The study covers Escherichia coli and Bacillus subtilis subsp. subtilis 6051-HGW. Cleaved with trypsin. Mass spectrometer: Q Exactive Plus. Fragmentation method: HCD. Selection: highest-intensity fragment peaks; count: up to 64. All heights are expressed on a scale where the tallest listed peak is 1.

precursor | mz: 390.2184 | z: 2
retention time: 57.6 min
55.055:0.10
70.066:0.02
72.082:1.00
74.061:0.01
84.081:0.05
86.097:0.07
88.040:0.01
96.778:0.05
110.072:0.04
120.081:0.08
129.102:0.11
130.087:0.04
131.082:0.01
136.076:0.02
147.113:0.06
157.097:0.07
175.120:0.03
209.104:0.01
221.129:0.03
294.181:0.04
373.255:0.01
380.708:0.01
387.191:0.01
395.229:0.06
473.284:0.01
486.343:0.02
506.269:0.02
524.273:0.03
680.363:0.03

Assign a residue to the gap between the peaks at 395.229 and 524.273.
A difference of 129.044 is observed; it matches glutamate (E), residue mass 129.043.

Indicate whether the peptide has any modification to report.
None to report.

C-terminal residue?
That is lysine (K).

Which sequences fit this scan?
VGVETFK
Certainty: 99%
Alternative assignments: none

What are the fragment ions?
imm. V (72.082); imm. T (74.061); imm. K-NH3 (84.081); imm. F (120.081); a2 (129.102); y1-NH3 (130.087); y1 (147.113); b2 (157.097); y2 (294.181); y3 (395.229); y4 (524.273); y6 (680.363)